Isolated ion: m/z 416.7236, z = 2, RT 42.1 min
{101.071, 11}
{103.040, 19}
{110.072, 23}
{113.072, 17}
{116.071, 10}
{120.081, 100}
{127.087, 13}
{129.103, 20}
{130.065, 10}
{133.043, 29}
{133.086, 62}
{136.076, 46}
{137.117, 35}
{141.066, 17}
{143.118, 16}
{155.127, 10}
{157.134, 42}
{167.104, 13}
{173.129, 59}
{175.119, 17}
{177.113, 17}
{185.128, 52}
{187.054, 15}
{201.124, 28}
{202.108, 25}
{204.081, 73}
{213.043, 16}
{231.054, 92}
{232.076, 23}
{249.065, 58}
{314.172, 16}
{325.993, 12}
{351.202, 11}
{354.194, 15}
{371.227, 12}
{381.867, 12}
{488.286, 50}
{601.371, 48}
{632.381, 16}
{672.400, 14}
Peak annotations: 185.13 (y1), 488.29 (y4), 601.37 (y5), 672.40 (y6), 232.08 (b2), 133.04 (a1), 204.08 (a2), 120.08 (immonium F)
Putative peptide: C[Carbamidomethyl]ALGVFR[Label:13C(6)15N(4)] [0.98]
Molecular formula: C30[13C]6H59N7[15N]4O9S
Theoretical neutral mass: 831.4301 Da
Bond coverage: 4 of 6
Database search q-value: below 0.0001

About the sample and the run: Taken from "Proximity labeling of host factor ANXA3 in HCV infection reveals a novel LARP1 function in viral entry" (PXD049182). Digest: trypsin. Instrument and fragmentation method: Q Exactive, HCD.